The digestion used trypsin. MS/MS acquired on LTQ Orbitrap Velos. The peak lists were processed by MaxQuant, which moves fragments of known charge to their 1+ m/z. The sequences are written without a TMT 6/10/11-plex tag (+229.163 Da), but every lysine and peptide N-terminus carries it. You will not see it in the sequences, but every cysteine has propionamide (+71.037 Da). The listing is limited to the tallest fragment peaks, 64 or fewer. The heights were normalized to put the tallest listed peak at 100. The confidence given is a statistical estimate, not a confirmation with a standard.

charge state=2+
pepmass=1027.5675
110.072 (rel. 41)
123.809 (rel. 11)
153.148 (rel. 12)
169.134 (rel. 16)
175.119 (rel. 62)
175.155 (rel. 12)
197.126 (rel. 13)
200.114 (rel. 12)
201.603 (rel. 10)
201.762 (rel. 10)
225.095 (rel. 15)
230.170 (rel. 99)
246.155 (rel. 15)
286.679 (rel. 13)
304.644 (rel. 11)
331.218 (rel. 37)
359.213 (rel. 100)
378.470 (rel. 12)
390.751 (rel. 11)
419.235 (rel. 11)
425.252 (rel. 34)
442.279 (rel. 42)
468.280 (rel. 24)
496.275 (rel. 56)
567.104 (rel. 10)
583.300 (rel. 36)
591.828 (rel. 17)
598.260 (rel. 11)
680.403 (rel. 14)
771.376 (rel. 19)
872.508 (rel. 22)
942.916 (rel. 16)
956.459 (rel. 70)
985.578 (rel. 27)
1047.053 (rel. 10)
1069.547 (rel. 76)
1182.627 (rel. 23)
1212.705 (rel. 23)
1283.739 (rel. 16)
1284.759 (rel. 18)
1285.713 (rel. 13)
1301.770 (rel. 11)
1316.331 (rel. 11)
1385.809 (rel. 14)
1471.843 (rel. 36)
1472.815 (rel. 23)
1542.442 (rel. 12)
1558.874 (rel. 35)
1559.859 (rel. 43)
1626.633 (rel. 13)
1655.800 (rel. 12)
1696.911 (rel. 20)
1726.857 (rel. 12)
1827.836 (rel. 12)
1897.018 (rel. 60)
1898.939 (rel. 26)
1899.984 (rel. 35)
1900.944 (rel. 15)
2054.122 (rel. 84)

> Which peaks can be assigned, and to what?
110.07 → immonium H
175.12 → y1
230.17 → tag ion
246.16 → y2
331.22 → a1
359.21 → b1
425.25 → y4-NH3
442.28 → y4
468.28 → a2
496.28 → b2
583.30 → b3
591.83 → b9²⁺
771.38 → b5
872.51 → y8
956.46 → b7
985.58 → y9
1069.55 → b8
1182.63 → b9
1212.71 → y11
1283.74 → y12
1471.84 → y14
1558.87 → y15
2054.12 → p

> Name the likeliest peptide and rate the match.
EHSSTANIIVMSLPVAR
Confidence: 0.99
Alternatives: nothing close

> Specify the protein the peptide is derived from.
Solute carrier family 12 member 2 (Slc12a2, P55012), residues 1151 to 1167.

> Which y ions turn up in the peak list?
y1, y2, y4, y8, y9, y11, y12, y14 and y15.

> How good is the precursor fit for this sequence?
The calculated value is m/z 1027.5669, and the resulting error is +0.6 ppm.